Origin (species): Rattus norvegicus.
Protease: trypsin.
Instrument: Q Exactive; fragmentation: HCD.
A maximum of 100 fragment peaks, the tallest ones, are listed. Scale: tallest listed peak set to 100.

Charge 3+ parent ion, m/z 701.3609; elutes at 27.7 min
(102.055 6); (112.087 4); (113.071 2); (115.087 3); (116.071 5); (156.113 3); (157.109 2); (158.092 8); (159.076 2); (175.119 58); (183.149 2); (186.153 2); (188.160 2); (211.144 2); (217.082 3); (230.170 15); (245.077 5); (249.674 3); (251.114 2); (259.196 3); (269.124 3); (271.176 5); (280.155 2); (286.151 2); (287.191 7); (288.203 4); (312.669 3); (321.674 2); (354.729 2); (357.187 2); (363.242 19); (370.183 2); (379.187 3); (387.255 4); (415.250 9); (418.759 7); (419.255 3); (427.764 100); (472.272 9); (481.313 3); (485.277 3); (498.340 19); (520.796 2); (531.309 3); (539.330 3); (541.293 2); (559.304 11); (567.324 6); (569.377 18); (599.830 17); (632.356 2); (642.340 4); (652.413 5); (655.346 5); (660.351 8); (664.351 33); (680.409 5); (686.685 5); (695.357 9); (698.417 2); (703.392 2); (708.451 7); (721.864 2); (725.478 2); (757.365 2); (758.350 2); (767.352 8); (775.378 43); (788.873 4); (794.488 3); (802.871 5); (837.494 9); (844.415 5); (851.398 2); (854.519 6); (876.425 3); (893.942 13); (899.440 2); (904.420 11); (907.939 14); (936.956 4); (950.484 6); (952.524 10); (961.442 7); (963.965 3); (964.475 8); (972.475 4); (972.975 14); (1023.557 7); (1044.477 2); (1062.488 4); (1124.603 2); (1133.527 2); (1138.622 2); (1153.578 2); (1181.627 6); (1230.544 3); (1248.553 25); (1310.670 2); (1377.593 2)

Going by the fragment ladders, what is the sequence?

Precursor record: m/z 701.3609 | charge 3+ | neutral mass 2101.061 Da.

y series | from C-terminus | start H2O + H+ (19.018):
y1 175.119: +156.101 = R
y2 288.203: +113.084 = L/I
y4 498.340: +210.137 = possibly L/I + P (order not shown)
y5 569.377: +71.037 = A
y6 725.478: +156.101 = R
y7 854.519: +129.041 = E
The last y ion falls 1247.55 short of MH+, which corresponds to a gap of unknown composition

b ladder, starting at 1.007 for a proton, read from the N-terminus:
b1 287.191: +286.184 = G with the terminal +229.16
b2 415.250: +128.059 = Q
b3 472.272: +57.022 = G
b4 559.304: +87.032 = S
b5 660.351: +101.047 = T
b6 775.378: +115.027 = D
b7 904.420: +129.042 = E
b8 961.442: +57.022 = G
b9 1062.488: +101.046 = T
b10 1133.527: +71.039 = A
b11 1248.553: +115.026 = D
b12 1377.593: +129.040 = E

These singly charged ions give only part of the sequence: (tmt)-GQGSTDEGTADERA{210.137}LR. Leu and Ile weigh the same, so both are written L.

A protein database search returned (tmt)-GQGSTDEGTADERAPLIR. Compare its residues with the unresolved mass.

210.137 Da is PL, whose residues add up to 210.137.
Peptide mass: 2101.060 Da (calculated).

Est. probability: 99%
Interpreted peaks: 102.06 Imm-E, 112.09 Imm-R-NH3, 157.11 y(1)-H2O, 158.09 y(1)-NH3, 159.08 internal GT, 175.12 y(1), 183.15 internal PL-CO, 211.14 internal PL, 217.08 internal TD, 230.17 cleaved tag, 245.08 internal DE, 249.67 y(4)²⁺, 259.20 a(1), 271.18 y(2)-NH3, 286.15 internal ER, 287.19 b(1), 288.20 y(2), 354.73 y(6)-NH3²⁺, 357.19 internal ERA, 363.24 y(6)²⁺, 387.26 a(2), 415.25 b(2), 418.76 y(7)-H2O²⁺, 419.26 y(7)-NH3²⁺, 427.76 y(7)²⁺, 472.27 b(3), 481.31 y(4)-NH3, 485.28 y(8)²⁺, 498.34 y(4), 520.80 y(9)²⁺, 531.31 a(4), 541.29 b(4)-H2O, 559.30 b(4), 569.38 y(5), 599.83 y(11)²⁺, 632.36 a(5), 642.34 b(5)-H2O, 655.35 y(12)-H2O²⁺, 660.35 b(5), 664.35 y(12)²⁺, 695.36 precursor-H2O³⁺, 708.45 y(6)-NH3, 721.86 y(13)²⁺, 725.48 y(6), 757.37 b(6)-H2O, 758.35 b(6)-NH3, 767.35 b(13)²⁺, 775.38 b(6), 802.87 b(14)²⁺, 837.49 y(7)-NH3, 844.42 y(16)²⁺, 851.40 b(15)²⁺, 854.52 y(7), 876.43 a(7), 904.42 b(7), 907.94 b(16)²⁺, 952.52 y(8)-NH3, 961.44 b(8), 964.48 b(17)²⁺, 1023.56 y(9)-NH3, 1044.48 b(9)-H2O, 1062.49 b(9), 1124.60 y(10)-NH3, 1133.53 b(10), 1181.63 y(11)-NH3, 1230.54 b(11)-H2O, 1248.55 b(11), 1310.67 y(12)-NH3, 1377.59 b(12)